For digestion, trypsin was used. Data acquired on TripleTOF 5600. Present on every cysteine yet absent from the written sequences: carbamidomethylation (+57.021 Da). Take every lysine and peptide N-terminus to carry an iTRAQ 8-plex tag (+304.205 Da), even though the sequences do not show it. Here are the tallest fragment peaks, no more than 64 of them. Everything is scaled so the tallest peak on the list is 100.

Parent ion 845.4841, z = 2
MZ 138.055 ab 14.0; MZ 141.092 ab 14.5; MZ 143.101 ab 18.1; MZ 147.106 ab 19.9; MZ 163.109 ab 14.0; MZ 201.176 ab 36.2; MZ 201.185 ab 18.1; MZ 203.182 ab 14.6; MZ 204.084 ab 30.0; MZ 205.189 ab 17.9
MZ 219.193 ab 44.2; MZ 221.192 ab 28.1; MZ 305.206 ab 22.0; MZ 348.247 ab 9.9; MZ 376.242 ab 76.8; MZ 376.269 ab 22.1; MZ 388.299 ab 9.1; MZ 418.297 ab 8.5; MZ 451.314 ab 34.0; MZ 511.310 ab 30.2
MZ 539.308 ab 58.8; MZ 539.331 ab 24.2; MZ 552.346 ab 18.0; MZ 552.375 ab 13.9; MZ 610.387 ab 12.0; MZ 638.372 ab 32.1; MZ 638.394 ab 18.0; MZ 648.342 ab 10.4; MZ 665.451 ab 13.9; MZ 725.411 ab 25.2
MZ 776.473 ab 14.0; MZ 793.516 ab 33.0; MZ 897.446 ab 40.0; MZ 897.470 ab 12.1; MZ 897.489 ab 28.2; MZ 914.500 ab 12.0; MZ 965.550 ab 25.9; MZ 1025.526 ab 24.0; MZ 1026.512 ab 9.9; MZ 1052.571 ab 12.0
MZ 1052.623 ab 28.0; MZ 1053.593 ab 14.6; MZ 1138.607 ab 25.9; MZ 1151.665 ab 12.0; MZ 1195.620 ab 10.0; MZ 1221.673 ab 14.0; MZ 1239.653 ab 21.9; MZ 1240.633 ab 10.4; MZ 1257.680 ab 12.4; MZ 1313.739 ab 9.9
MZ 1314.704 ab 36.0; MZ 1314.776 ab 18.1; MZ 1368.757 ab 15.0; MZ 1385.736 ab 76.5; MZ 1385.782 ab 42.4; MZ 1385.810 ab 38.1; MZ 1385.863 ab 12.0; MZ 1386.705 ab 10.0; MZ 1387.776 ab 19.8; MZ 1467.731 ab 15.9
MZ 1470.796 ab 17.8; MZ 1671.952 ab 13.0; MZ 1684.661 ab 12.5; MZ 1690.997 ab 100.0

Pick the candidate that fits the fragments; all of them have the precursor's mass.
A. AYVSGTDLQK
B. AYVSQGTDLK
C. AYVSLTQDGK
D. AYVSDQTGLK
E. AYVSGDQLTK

E fits best. Matched b and y ions by option: 10 for A, 10 for B, 10 for C, 10 for D and 16 for E.

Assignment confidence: 0.99
Ions assigned: 376.242 b1, 451.314 y1, 511.310 a2, 539.308 b2, 552.375 y2, 610.387 a3, 638.372 b3, 665.451 y3, 725.411 b4, 776.473 y4-NH3, 793.516 y4, 897.470 b6, 965.550 y6, 1025.526 b7, 1052.571 y7, 1138.607 b8, 1151.665 y8, 1239.653 b9, 1314.704 y9